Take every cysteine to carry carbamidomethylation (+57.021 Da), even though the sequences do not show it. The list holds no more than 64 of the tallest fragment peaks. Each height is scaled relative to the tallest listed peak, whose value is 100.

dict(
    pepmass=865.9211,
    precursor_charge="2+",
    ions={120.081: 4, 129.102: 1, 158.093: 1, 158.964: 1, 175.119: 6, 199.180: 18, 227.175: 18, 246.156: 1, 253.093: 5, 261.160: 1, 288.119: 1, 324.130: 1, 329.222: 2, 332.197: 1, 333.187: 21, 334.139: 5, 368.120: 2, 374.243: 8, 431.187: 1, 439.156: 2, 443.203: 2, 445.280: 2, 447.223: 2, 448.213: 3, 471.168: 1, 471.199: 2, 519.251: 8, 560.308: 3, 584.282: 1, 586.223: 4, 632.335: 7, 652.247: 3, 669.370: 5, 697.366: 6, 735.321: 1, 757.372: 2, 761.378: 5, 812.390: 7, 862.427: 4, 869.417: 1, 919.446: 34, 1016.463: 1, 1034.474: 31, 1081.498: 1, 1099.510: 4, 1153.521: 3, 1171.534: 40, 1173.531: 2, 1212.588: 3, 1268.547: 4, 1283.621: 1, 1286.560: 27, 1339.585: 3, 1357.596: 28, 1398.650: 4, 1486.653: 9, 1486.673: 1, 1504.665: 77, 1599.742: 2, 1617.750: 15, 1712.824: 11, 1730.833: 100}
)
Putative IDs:
#1 IIFADHN[Deamidated]GTEIADSAR, high
Mods: deamidation on N7 | Chemical formula: C74H115N21O27 | Theoretical neutral mass: 1729.8271 Da | Mass error: +0.3 ppm | Explained intensity: 94% | Bond coverage: 15 of 15 | Species: Nitrososphaera viennensis | Measured neutral mass: 1729.828 Da
Fragment assignments:
m/z 120.081: immonium F
m/z 158.093: y1-NH3
m/z 175.119: y1
m/z 199.180: a2
m/z 227.175: b2
m/z 246.156: y2
m/z 253.093: int DH
m/z 261.160: int IF
m/z 288.119: int GTE
m/z 324.130: int ADH
m/z 332.197: int IFA
m/z 333.187: y3
m/z 334.139: int FAD
m/z 368.120: int DHN[Deamidated]
m/z 374.243: b3
m/z 431.187: y4-NH3
m/z 439.156: int ADHN[Deamidated]
m/z 445.280: b4
m/z 447.223: int IFAD
m/z 448.213: y4
m/z 471.199: int FADH
m/z 519.251: y5
m/z 560.308: b5
m/z 632.335: y6
m/z 669.370: a6
m/z 697.366: b6
m/z 761.378: y7
m/z 812.390: b7
m/z 862.427: y8
m/z 869.417: b8
m/z 919.446: y9
m/z 1016.463: y10-H2O
m/z 1034.474: y10
m/z 1081.498: b10-H2O
m/z 1099.510: b10
m/z 1153.521: y11-H2O
m/z 1171.534: y11
m/z 1212.588: b11
m/z 1268.547: y12-H2O
m/z 1283.621: b12
m/z 1286.560: y12
m/z 1339.585: y13-H2O
m/z 1357.596: y13
m/z 1398.650: b13
m/z 1486.653: y14-H2O
m/z 1504.665: y14
m/z 1599.742: y15-H2O
m/z 1617.750: y15
m/z 1730.833: precursor

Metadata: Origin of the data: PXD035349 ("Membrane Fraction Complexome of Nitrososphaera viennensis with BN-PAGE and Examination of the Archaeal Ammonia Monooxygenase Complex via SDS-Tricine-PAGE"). The sample originates from Nitrososphaera viennensis EN76. Membrane fractions were isolated by ultracentrifugation, solubilised with DDM and separated by 3-12% BN-PAGE or 15% SDS-Tricine-PAGE. Gel bands were reduced, alkylated and digested with trypsin, chymotrypsin or GluC, then desalted on C18 StageTips. Analysis by nanoLC-MS/MS on a Q Exactive HF-X with HCD. The sample: strain: EN76; material: membrane fraction; medium: freshwater medium with ammonium chloride and pyruvate; setting: continuous bioreactor culture; extract: n-dodecyl-beta-D-maltoside solubilised membrane proteins, gel bands. Protein digestion was performed with trypsin. Peaks come from MaxQuant's processed lists, in which most multiply charged fragments are given as 1+.